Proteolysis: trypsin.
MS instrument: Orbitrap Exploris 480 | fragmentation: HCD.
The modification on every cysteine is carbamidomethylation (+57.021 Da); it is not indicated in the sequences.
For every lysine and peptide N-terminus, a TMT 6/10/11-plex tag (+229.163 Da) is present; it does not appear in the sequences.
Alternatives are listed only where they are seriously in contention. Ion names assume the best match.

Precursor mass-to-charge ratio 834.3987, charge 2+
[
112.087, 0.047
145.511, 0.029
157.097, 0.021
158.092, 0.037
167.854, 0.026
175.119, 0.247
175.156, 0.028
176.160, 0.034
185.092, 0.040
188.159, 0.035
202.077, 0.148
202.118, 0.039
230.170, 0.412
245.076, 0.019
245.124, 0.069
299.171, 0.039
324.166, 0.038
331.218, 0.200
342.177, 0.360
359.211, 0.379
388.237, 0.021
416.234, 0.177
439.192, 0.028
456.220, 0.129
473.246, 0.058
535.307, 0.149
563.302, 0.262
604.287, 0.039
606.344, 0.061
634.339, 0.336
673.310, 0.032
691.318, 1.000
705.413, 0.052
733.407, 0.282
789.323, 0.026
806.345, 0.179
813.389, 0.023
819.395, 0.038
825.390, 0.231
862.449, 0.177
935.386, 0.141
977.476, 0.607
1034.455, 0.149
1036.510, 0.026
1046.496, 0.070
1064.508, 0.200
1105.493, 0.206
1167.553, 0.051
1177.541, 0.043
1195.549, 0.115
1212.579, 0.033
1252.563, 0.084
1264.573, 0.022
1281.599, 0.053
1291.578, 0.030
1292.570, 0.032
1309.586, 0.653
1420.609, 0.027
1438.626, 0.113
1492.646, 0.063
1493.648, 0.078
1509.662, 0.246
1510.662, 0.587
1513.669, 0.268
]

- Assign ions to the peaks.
  112.087 is immonium R-NH3 | 157.097 is internal PS-CO | 158.092 is y1-NH3 | 175.119 is y1 | 185.092 is internal PS | 230.170 is tag ion | 245.076 is internal ED | 245.124 is y2-NH3 | 331.218 is a1 | 342.177 is y3-NH3 | 359.211 is b1 | 388.237 is a2 | 416.234 is b2 | 456.220 is y4-NH3 | 473.246 is y4 | 535.307 is a3 | 563.302 is b3 | 604.287 is y5 | 606.344 is a4 | 634.339 is b4 | 673.310 is y6-H2O | 691.318 is y6 | 705.413 is a5 | 733.407 is b5 | 789.323 is y7-NH3 | 806.345 is y7 | 825.390 is precursor-H2O++ | 862.449 is b6 | 935.386 is y8 | 977.476 is b7 | 1034.455 is y9 | 1036.510 is a8 | 1046.496 is b8-H2O | 1064.508 is b8 | 1105.493 is y10 | 1167.553 is a9 | 1177.541 is b9-H2O | 1195.549 is b9 | 1252.563 is y11 | 1281.599 is a10 | 1291.578 is b10-H2O | 1292.570 is b10-NH3 | 1309.586 is b10

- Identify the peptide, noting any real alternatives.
  EGFAVEDSMNPSR
ID confidence: high
Other candidates: none

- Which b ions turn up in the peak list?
  b1, b2, b3, b4, b5, b6, b7, b8, b9 and b10.

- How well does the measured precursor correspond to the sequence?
  That is an error of +0.3 ppm, since the calculated m/z is 834.3985.